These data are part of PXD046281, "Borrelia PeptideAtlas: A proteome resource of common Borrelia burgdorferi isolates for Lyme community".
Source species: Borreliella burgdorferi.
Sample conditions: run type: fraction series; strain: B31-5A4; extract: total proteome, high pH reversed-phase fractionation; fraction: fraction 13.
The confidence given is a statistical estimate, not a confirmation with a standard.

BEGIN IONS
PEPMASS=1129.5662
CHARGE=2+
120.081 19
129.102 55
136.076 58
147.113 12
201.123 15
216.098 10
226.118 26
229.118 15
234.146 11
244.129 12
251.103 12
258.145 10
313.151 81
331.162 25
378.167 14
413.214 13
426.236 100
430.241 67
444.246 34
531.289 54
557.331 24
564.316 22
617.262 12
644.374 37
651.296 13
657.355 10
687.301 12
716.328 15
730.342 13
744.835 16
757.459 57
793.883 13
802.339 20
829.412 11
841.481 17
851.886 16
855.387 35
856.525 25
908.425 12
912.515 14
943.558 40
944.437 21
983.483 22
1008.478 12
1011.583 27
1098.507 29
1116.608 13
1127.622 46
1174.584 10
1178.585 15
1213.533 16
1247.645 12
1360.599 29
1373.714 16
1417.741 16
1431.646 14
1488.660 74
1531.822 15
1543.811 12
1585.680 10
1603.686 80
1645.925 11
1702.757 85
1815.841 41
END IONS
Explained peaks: -
Rank 1: unassigned
Precursor neutral mass: 2257.118 Da